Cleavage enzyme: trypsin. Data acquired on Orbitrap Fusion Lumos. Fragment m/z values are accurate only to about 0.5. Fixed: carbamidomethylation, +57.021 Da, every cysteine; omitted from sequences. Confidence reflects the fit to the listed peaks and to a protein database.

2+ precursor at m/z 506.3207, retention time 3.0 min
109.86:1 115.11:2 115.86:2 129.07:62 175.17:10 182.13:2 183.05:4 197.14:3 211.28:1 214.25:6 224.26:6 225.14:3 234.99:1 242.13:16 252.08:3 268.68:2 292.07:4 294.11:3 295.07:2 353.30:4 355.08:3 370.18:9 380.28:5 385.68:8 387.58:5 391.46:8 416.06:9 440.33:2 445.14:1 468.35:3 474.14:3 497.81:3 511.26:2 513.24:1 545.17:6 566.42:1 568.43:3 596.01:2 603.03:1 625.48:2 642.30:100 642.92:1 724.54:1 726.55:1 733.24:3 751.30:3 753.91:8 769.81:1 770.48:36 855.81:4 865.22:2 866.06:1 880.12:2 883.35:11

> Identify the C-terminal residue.
Arginine, symbol R.

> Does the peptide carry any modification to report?
No, none.

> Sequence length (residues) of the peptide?
It contains 8 residues.

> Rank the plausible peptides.
KLKPEQIR 0.99

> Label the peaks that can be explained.
642.30 -> y5, 770.48 -> y6, 242.13 -> b2, 883.35 -> y7, 175.17 -> y1, 416.06 -> y3, 370.18 -> b3, 385.68 -> y6(2+), 224.26 -> b2-H2O, 214.25 -> a2, 545.17 -> y4, 353.30 -> b3-NH3

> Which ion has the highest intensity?
That peak, m/z 642.30, is y5: the last 5 residues (PEQIR), charge 1+.

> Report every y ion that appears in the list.
y1, y3, y4, y5, y6 and y7.